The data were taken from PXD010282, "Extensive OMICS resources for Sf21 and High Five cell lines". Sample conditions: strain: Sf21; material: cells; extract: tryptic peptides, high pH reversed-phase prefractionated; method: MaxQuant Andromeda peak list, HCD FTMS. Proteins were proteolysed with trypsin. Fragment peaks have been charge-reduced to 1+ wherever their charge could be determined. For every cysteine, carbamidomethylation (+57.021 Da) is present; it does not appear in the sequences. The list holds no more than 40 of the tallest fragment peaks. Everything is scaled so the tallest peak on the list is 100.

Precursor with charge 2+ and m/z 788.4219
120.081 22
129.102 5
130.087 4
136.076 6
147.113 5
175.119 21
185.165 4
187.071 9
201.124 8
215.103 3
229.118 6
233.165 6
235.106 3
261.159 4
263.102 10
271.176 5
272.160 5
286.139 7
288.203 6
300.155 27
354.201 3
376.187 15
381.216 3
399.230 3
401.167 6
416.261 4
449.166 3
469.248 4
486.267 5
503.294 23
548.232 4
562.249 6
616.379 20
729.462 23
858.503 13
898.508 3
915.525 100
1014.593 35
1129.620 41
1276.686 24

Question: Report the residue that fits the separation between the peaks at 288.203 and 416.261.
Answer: They sit 128.058 apart, and that matches glutamine (Q) (residue mass 128.059).

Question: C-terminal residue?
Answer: R = arginine.

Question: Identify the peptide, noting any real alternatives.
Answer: ADIFDVGEIISQIR [firm, 99%]

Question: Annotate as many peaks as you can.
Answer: 120.081: imm F | 175.119: y1+ | 187.071: b2+ | 201.124: int IS | 215.103: int DV | 229.118: int DI | 233.165: int IF-CO | 235.106: int FD-CO | 261.159: int IF | 263.102: int FD | 271.176: y2-NH3+ | 272.160: a3+ | 286.139: int VGE | 288.203: y2+ | 300.155: b3+ | 376.187: int DIF | 401.167: int DVGE | 416.261: y3+ | 486.267: y4-NH3+ | 503.294: y4+ | 562.249: b5+ | 616.379: y5+ | 729.462: y6+ | 858.503: y7+ | 915.525: y8+ | 1014.593: y9+ | 1129.620: y10+ | 1276.686: y11+

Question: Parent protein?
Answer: Methionyl-tRNA formyltransferase, mitochondrial (LOC118268197, A0A9R0EBE3, Spodoptera frugiperda), residues 169 to 182; number of other genes with the same peptide: 1.